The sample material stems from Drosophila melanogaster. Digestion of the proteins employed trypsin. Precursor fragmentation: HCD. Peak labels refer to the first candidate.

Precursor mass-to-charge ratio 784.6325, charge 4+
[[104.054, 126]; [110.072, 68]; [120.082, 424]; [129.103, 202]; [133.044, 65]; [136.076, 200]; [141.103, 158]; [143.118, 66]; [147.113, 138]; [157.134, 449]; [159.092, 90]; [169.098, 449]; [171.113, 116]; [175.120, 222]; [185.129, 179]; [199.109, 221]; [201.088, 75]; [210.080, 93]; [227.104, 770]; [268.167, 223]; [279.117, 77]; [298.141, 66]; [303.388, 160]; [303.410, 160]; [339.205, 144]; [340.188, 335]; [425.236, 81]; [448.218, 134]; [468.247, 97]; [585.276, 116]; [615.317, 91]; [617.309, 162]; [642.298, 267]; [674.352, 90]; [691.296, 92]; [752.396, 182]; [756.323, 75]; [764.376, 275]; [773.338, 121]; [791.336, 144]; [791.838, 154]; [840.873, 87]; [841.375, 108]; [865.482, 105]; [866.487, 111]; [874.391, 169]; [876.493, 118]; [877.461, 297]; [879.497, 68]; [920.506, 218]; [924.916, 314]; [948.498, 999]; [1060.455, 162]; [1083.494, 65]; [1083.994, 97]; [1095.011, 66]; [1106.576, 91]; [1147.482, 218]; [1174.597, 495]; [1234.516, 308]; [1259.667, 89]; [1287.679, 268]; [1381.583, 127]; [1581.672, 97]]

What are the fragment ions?
175.120 -> y1 +R, 448.218 -> y4 +SAD, 585.276 -> y5 +H, 642.298 -> y6 +G, 773.338 -> y7 +M, 874.391 -> y8 +T, 1060.455 -> y10 +GE, 1147.482 -> y11 +S, 1234.516 -> y12 +S, 1381.583 -> y13 +F, 691.296 -> y13++, 1581.672 -> y15 +AE, 791.336 -> y15++, 840.873 -> y16++ +V, 924.916 -> y18++ +PA, 617.309 -> b5, 764.376 -> b6 +F, 877.461 -> b7 +L, 948.498 -> b8 +A, 1174.597 -> b10 +PE, 1287.679 -> b11 +L, 920.506 -> a8, 141.103 -> internal AP-CO, 143.118 -> internal AV-CO, 157.134 -> internal LA-CO, 169.098 -> internal AP, 171.113 -> internal AV, 185.129 -> internal LA, 199.109 -> internal PE-CO, 201.088 -> internal AE, 227.104 -> internal PE, 268.167 -> internal PAV, 298.141 -> internal APE, 339.205 -> internal PAVA, 340.188 -> internal PEL, 468.247 -> internal PAVAE, 615.317 -> internal PAVAEF, 104.054 -> immonium M, 110.072 -> immonium H, 120.082 -> immonium F, 791.838 -> y15++ 13C, 841.375 -> y16++ 13C

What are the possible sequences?
TFRPDFLAPELPAVAEFSSGETMGHSADR (prob. 0.99)

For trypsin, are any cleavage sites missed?
Missed cleavages: none.

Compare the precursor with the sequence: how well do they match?
Taking 784.6265 as the calculated m/z, the error equals +7.7 ppm.